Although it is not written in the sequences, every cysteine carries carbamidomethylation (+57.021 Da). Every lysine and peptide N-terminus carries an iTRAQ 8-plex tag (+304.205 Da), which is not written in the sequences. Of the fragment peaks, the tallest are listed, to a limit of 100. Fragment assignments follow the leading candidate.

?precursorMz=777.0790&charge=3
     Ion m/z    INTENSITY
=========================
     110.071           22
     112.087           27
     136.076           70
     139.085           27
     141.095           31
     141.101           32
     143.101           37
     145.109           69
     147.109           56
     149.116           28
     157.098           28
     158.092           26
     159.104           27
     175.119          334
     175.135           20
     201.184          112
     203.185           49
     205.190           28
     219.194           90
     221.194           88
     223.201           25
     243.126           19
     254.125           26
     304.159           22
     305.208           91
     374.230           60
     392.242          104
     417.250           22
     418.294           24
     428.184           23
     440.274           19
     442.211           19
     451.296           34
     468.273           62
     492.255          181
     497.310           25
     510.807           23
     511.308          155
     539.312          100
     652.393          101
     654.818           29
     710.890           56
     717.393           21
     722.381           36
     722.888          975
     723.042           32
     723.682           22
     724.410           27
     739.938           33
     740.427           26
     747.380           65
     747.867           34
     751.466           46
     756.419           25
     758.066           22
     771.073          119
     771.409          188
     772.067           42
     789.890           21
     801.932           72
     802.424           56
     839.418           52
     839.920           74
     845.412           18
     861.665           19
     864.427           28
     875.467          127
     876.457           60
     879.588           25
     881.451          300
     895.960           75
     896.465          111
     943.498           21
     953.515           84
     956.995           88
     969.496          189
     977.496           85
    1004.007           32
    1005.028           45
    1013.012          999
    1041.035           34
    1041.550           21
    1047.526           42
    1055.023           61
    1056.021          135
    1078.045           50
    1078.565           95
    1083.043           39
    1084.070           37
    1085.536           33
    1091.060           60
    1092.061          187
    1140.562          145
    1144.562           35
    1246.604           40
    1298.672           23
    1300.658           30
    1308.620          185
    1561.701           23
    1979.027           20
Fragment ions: y1 175.119; y2 304.159; y3 417.250; y7 881.451; y11 1308.620; y11^2+ 654.818; y13^2+ 789.890; y14^2+ 839.418; y15^2+ 895.960; y16^2+ 969.496; b1 392.242; b2 539.312; b3 652.393; b4 751.466; b6^2+ 511.308; b12^2+ 801.932; b13^2+ 875.467; b14^2+ 956.995; b16^2+ 1078.045; y1-NH3 158.092; y7-NH3 864.427; b15-NH3^2+ 1005.028; parent-H2O^3+ 771.073; parent-NH3^3+ 771.409; Imm-R-NH3 112.087; Imm-Y 136.076; y14^2+ isotope 839.920; y15^2+ isotope 896.465
Call: SFIVNRPSNEPGFYLER (99%)
Modifications: only the fixed ones
Calculated monoisotopic mass: 2328.2169 Da
Precursor error: -0.8 ppm
Intensity explained: 34%
Cleavages seen: 11 of 16
Species: Phaeodactylum tricornutum
Peptide ends: one end was not made by the enzyme
Order not fixed by the main ion series: N5-R6, P7-E10, P11-G12

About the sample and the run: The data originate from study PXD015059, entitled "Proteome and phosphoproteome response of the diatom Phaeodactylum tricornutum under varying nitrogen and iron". The sample is from Phaeodactylum tricornutum. The diatom Phaeodactylum tricornutum was grown under varying iron levels over a diel cycle, or under short-term nitrogen changes with different nitrogen sources. The proteome and phosphoproteome were profiled with iTRAQ labelling to find phosphorylation changes tied to nutrient status. Sample conditions: material: cells. The peptides come from proteins digested with trypsin. Instrument of acquisition: LTQ Orbitrap Velos.